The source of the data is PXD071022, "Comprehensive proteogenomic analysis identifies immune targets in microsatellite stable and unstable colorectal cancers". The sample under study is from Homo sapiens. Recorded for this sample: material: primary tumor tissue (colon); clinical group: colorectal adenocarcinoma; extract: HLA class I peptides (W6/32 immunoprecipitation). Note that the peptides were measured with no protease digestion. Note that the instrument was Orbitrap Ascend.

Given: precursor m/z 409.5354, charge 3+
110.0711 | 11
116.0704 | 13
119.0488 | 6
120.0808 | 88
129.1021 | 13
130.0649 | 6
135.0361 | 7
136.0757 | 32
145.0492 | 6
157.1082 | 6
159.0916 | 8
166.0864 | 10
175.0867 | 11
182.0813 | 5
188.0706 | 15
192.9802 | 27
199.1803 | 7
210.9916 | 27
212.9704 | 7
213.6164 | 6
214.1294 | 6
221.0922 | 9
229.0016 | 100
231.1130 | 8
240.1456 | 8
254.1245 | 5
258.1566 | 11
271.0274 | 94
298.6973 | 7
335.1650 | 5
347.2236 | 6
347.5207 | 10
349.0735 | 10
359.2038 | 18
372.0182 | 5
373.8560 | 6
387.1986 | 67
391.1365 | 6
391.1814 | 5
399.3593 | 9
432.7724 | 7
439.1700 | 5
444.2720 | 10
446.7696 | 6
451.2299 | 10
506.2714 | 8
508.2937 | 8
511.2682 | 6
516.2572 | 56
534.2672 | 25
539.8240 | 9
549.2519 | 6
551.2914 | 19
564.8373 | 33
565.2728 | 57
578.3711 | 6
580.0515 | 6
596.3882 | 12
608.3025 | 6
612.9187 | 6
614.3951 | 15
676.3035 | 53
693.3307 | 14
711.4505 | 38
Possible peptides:
#1 RTEFQNREF: firm, 99%
Elemental formula: C53H79N17O17; Precursor error: +0.3 ppm; Matched intensity: 38%; Backbone bonds with an ion: 6 of 8; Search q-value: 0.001; Observed mass: 1225.584 Da
Explained peaks: 166.0864 = y1, 451.2299 = y3, 565.2728 = y4, 693.3307 = y5, 258.1566 = b2, 387.1986 = b3, 534.2672 = b4, 676.3035 = y5-NH3, 240.1456 = b2-H2O, 516.2572 = b4-H2O, 359.2038 = a3, 506.2714 = a4, 120.0808 = imm(F)